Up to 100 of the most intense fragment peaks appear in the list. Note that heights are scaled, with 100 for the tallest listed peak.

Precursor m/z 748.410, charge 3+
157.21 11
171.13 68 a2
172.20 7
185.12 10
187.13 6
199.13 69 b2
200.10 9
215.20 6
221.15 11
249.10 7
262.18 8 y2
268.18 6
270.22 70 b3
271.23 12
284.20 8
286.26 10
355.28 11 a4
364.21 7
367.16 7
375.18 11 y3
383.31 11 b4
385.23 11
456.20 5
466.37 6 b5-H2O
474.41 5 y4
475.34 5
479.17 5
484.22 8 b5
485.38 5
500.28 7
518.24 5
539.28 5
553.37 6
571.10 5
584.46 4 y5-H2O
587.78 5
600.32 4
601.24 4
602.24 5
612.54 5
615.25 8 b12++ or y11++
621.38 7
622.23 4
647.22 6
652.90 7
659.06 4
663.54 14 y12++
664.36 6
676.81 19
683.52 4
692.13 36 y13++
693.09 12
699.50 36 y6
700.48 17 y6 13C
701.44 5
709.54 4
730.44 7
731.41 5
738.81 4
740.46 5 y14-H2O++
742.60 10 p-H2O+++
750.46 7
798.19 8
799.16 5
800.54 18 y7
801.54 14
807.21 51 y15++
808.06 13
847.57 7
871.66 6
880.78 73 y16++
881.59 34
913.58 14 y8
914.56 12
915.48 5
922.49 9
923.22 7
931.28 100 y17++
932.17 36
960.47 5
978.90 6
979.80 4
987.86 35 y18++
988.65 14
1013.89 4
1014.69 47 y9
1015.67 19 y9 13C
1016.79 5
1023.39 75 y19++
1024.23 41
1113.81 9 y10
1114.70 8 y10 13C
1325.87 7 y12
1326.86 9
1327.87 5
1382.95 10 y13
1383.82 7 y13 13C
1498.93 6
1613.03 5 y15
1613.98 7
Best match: VVALTFDDGPDVTLTPKVLDK
Match probability: 99%
Modifications: none; Formula: C102H167N23O33; Calculated monoisotopic mass: 2242.2097 Da; Explained intensity: 61%; Cleavages seen: 15 of 20; Protein: cellulase (Ccel_0286, B8I593); Location: 106-126; Neutral mass: 2242.208 Da; Order not fixed by the main ion series: P10-D11, P16-K17, D20-K21

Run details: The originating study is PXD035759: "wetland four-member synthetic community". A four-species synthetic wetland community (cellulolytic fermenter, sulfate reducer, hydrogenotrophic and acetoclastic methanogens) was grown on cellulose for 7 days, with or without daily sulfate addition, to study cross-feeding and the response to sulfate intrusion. Protease: trypsin. Setup: LTQ Orbitrap Elite, HCD. Low-resolution MS/MS; allow 0.5 m/z on fragment masses.